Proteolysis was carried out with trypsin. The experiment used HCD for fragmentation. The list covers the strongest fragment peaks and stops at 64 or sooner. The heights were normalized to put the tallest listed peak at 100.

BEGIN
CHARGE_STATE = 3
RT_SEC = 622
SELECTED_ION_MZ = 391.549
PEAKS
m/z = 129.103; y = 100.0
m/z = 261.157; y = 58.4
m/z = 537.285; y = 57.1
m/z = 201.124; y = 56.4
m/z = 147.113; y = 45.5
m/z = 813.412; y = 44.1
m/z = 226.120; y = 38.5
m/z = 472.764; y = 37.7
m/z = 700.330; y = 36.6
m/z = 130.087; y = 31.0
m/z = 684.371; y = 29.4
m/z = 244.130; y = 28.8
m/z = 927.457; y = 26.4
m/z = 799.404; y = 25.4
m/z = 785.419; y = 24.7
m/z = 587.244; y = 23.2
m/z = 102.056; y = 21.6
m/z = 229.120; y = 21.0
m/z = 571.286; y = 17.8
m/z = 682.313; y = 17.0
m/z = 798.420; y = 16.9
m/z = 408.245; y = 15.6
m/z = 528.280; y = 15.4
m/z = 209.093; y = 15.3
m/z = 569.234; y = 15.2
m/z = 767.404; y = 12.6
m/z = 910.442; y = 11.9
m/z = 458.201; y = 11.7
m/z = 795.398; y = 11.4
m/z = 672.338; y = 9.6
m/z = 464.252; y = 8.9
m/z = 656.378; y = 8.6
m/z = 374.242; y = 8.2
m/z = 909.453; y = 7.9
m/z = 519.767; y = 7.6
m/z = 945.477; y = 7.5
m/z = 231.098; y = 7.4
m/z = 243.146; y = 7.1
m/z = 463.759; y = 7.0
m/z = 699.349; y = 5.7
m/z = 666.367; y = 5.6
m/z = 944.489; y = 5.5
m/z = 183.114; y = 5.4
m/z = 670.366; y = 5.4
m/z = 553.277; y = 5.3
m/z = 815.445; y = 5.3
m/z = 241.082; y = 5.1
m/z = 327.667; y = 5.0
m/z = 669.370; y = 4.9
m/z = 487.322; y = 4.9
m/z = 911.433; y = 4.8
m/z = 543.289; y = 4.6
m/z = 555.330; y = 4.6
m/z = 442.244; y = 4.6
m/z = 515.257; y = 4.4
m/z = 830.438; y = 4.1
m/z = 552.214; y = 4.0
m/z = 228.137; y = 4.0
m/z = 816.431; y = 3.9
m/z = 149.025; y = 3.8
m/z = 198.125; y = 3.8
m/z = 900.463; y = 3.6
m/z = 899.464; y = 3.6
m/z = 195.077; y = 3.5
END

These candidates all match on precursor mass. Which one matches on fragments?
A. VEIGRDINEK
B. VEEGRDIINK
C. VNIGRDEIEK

Choose B, VEEGRDIINK. b and y ions with a match: 5 for A, 10 for B and 2 for C.

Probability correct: 0.99
Ion assignments:
129.103  y1-H2O
261.157  y2
537.285  y9 2+
201.124  a2
147.113  y1
472.764  y8 2+
130.087  y1-NH3
244.130  y2-NH3
799.404  b7
102.056  imm E
229.120  b2
571.286  b5
408.245  y7 2+
528.280  y9-H2O 2+
458.201  internal-EGRD
464.252  y8-NH3 2+
374.242  y3
243.146  y2-H2O
463.759  y8-H2O 2+
553.277  b5-H2O
487.322  y4
543.289  a5
442.244  internal-GRDI
228.137  internal-IN